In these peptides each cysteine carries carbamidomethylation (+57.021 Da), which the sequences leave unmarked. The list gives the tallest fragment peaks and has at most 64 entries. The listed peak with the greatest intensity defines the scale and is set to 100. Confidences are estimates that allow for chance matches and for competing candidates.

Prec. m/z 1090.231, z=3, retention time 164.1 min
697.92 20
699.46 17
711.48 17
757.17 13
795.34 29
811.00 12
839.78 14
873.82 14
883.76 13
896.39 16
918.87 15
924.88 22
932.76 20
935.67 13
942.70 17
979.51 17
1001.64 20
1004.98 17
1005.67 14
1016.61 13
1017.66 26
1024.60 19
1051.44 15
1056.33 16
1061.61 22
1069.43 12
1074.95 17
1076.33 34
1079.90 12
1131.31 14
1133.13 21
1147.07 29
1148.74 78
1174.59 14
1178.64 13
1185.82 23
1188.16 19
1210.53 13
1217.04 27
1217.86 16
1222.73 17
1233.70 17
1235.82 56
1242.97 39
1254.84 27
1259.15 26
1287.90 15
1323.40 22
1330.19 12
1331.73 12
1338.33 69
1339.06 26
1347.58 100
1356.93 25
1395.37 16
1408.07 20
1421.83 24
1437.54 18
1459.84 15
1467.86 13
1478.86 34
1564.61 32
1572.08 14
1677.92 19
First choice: ELGYLPEALFNFIGLLGWSPVGEEELFTK 90%
Elemental formula: C157H230N32O44 | Monoisotopic mass: 3267.6744 Da | Share of listed intensity explained: 33% | Cleavages seen: 6 of 28 | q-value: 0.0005 | From protein: Glutamate--tRNA ligase (gltX, P22250) | Organism: Bacillus subtilis | Precursor neutral mass: 3267.671 Da | Order not fixed by the main ion series: E1-L5, P6-L15, P20-K29
Annotation: 1148.74 y10; 1235.82 y11; 1421.83 y12; 711.48 y12^2; 1478.86 y13; 1347.58 y24^2; 1677.92 b15; 839.78 b15^2; 896.39 b16^2; 924.88 b17^2; 1017.66 b18^2; 1338.33 y24-H2O^2

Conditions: Taxon: Bacillus subtilis subsp. subtilis str. 168. It compares small protein enrichment on small-pore solid phase material, alternative proteases to trypsin (Lys-C, Arg-C, chymotrypsin) and a proteogenomic search database, and applies the protocol to cells grown under 14 conditions. Experimental condition: strain: 168 trp+; material: cells; extract: Lys-C digest; method: LTQ Orbitrap Elite, CID. Enzyme: trypsin. Precursor fragmentation: CID. Fragment masses are of low resolution, good to about 0.5 m/z.